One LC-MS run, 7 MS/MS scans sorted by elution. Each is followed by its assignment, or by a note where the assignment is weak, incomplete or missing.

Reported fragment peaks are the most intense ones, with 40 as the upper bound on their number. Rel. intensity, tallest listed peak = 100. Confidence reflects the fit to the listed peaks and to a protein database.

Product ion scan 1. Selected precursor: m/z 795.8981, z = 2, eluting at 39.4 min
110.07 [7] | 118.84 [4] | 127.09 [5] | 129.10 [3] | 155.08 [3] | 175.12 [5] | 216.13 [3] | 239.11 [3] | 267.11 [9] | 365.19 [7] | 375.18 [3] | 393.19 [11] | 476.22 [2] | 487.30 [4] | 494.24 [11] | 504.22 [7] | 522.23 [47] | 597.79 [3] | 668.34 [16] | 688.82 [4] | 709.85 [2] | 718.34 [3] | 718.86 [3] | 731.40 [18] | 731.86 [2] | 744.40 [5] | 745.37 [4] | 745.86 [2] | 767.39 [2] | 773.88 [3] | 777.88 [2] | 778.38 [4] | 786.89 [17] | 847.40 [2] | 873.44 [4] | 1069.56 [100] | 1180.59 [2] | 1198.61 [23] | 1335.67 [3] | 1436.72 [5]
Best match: ATM(+15.99)FGRTLHRDNR
How sure: 0.35
Peaks accounted for:
110.07,H immonium
155.08,b2-18
175.12,y1
709.85,y11(2+)
786.89,precursor-18(2+)

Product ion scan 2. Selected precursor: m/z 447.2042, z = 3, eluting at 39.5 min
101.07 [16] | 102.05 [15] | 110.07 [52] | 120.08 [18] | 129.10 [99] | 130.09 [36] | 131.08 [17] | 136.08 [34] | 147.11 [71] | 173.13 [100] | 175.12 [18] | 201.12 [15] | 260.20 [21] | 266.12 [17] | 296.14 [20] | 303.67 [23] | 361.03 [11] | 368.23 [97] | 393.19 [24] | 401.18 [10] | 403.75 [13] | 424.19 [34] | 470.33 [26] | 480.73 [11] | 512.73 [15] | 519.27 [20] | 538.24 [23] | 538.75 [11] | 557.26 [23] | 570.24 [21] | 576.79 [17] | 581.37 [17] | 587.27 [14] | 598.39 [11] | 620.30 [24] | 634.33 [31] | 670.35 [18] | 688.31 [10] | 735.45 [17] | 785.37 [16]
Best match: no peptide assigned

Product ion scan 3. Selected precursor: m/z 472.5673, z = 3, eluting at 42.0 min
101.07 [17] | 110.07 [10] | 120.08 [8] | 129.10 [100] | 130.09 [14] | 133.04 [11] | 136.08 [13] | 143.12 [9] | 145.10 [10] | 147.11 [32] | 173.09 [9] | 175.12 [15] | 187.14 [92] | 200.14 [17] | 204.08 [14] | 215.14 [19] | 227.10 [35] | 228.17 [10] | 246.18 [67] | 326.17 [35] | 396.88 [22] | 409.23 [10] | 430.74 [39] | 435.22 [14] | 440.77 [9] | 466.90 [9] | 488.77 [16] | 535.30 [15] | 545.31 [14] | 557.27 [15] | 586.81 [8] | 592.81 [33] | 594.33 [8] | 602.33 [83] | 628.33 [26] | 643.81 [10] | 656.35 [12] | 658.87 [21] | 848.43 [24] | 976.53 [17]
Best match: unidentified

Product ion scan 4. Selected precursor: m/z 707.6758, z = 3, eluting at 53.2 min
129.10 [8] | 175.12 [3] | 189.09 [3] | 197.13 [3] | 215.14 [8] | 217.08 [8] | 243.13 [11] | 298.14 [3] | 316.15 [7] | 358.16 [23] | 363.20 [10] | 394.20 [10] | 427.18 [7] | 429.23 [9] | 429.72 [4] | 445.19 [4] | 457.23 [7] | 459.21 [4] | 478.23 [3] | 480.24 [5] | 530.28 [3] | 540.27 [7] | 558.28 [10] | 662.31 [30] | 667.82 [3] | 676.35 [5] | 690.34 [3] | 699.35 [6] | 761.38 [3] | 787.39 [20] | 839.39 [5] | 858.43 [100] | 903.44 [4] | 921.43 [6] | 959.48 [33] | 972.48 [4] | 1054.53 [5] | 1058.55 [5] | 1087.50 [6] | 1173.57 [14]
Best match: IELAFMQQTSNGMTEKHR
How sure: 0.35
Peaks accounted for:
175.12,y1
215.14,a2
243.13,b2
429.72,y7(2+)
478.23,y8-17(2+)
839.39,y14-17(2+)
858.43,y7
972.48,y8

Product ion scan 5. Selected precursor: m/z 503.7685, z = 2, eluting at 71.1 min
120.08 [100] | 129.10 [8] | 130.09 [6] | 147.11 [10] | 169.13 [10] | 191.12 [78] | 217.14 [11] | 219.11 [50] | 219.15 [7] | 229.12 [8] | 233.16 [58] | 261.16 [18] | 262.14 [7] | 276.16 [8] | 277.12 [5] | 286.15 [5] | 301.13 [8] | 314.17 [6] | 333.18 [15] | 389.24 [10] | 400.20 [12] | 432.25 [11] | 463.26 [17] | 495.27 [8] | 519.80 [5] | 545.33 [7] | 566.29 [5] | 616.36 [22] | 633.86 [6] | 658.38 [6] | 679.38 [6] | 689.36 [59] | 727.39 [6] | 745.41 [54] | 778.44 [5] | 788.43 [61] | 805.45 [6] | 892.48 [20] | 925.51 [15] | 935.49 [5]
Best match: AFVWNIEK
How sure: 0.90
Precursor error: -5.9 ppm
Peaks accounted for:
120.08,F immonium
129.10,y1-18
130.09,y1-17
147.11,y1
191.12,a2
219.11,b2
276.16,y2
286.15,internal VW
301.13,internal WN
389.24,y3
400.20,internal VWN
689.36,y5
788.43,y6
935.49,y7
Probably mixed in: LFEALVADK (2+, m/z 503.29): b2 261.16, y3 333.18, y4 432.25, y6 616.36, y7 745.41, y8 892.48

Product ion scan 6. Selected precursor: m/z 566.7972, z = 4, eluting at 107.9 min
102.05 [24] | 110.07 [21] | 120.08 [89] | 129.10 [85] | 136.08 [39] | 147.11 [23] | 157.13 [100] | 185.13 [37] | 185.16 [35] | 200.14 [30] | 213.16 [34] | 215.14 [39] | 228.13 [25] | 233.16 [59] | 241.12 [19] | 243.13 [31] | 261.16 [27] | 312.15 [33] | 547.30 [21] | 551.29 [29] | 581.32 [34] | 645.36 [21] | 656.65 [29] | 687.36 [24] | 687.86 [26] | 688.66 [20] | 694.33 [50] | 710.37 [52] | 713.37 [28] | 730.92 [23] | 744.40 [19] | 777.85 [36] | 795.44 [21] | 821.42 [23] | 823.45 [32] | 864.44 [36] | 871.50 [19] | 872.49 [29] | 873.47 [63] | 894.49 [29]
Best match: no reliable match

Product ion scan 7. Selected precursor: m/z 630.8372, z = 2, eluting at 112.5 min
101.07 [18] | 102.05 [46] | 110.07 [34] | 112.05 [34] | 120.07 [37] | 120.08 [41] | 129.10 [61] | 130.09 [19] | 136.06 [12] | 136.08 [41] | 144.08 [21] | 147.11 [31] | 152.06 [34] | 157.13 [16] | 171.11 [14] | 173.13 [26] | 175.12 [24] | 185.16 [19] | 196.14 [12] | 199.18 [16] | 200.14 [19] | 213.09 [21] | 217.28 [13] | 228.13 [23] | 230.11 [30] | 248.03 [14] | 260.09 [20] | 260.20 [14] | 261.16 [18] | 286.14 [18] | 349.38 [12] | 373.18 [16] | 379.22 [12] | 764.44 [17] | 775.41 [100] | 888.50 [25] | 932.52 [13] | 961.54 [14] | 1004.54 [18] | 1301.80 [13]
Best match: unassigned

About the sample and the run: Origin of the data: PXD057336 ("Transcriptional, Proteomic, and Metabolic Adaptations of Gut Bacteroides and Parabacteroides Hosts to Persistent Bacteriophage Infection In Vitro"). Digest: trypsin. Which instrument and fragmentation? Orbitrap Exploris 480 and HCD.